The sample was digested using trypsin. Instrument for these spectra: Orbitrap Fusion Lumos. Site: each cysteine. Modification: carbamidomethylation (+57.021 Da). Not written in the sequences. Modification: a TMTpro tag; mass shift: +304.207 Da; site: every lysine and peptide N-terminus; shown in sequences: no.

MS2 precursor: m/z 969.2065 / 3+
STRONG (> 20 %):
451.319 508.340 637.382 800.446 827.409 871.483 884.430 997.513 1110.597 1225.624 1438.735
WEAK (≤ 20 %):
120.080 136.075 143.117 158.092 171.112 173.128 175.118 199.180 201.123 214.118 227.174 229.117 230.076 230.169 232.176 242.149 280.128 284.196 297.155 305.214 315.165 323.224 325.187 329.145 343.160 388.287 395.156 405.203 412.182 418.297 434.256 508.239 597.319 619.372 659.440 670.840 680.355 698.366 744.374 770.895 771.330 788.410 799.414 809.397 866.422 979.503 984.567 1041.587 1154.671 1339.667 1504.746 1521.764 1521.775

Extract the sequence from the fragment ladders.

In neutral form, the 3+ precursor at m/z 969.2065 has a mass of 2904.598 Da.

From the C-terminus, the y series, with water plus one proton (19.018) as its origin:
y1 451.319: +432.301 = K(+304.21)
y2 508.340: +57.021 = G
y3 637.382: +129.042 = E
y4 800.446: +163.064 = Y
y5 871.483: +71.037 = A
y6 984.567: +113.084 = L/I
y7 1041.587: +57.020 = G
y8 1154.671: +113.084 = L/I
Spacing between the final y ion and MH+: 1750.93 = an open gap

b series from the N-terminal end, starting value H+ (1.007):
b1 434.256: +433.249 = E with the terminal +304.21
b2 597.319: +163.063 = Y
b3 698.366: +101.047 = T
b4 827.409: +129.043 = E
b5 884.430: +57.021 = G
b6 997.513: +113.083 = L/I
b7 1110.597: +113.084 = L/I
b8 1225.624: +115.027 = D
b9 1339.667: +114.043 = N
b10 1438.735: +99.068 = V

Given the precursor mass, the b ion at 1438.735 and the y ion at 1154.671 break bonds that are 313.21 apart: an open gap

Combined: EYTEGLLDNV[313.21 Da]LGLAYEGK. These steps give only the mass of each gap. I and L are not distinguished.

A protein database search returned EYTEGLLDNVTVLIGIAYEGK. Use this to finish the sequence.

313.21 Da is TVL, whose residues add up to 313.200.
The peptide's calculated mass is 2904.598 Da.

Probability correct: 99%
Peaks accounted for: 136.075 Imm-Y | 143.117 int(GL-CO) | 171.112 int(GL) | 173.128 int(VT-CO) | 199.180 int(LL-CO) | 201.123 int(VT) | 214.118 int(NV) | 227.174 int(LL) | 229.117 int(LD) | 230.076 int(DN) | 242.149 int(GIA) | 284.196 int(GLL) | 297.155 int(NVT-H2O) | 305.214 tag ion | 315.165 int(NVT) | 329.145 int(DNV) | 343.160 int(LDN) | 434.256 b1 | 451.319 y1 | 508.340 y2 | 597.319 b2 | 619.372 y3-H2O | 637.382 y3 | 680.355 b3-H2O | 698.366 b3 | 799.414 a4 | 800.446 y4 | 809.397 b4-H2O | 827.409 b4 | 866.422 b5-H2O | 871.483 y5 | 884.430 b5 | 979.503 b6-H2O | 984.567 y6 | 997.513 b6 | 1041.587 y7 | 1110.597 b7 | 1154.671 y8 | 1225.624 b8 | 1339.667 b9 | 1438.735 b10 | 1521.775 b11-H2O